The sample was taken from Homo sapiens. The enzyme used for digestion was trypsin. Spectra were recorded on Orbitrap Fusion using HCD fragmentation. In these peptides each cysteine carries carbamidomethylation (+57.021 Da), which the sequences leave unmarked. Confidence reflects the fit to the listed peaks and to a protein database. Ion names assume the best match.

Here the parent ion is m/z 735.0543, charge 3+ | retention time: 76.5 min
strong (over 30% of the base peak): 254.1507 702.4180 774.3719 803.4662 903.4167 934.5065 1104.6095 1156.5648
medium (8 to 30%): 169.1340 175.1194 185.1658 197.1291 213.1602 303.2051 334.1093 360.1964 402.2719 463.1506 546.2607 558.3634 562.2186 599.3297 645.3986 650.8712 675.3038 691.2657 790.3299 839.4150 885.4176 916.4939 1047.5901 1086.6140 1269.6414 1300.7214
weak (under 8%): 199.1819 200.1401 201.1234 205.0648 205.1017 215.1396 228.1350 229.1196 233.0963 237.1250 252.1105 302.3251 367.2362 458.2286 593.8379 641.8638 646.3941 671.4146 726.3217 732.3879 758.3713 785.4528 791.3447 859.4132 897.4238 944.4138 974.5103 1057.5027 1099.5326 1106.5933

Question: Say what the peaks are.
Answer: y3 at 303.2051 | y4 at 402.2719 | y6 at 558.3634 | y7 at 645.3986 | y8 at 702.4180 | y9 at 803.4662 | y10 at 934.5065 | y11 at 1047.5901 | y12 at 1104.6095 | y14++ at 650.8712 | b2 at 213.1602 | b3 at 360.1964 | b5 at 546.2607 | b6 at 675.3038 | b7 at 774.3719 | b8 at 903.4167 | b10 at 1099.5326 | b11 at 1156.5648 | b12 at 1269.6414 | y9-H2O at 785.4528 | y10-H2O at 916.4939 | y14-H2O++ at 641.8638 | b8-CH4SO at 839.4150 | a2 at 185.1658 | int PV-CO at 169.1340 | int PV at 197.1291 | int EV-CO at 201.1234 | int M(+15.99)G at 205.0648 | int MT-CO at 205.1017 | int EV at 229.1196 | int MT at 233.0963 | int PVG at 254.1507 | int M(+15.99)GE at 334.1093 | int PVGL at 367.2362 | int M(+15.99)GEE at 463.1506

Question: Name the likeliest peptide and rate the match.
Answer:
1. VIM(+15.99)GEEVEPVGLMTGSGVVGVK [99%]

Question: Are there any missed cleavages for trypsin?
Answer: The peptide contains none.

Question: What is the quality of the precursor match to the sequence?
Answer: Computed m/z 735.0498, giving +6.1 ppm error.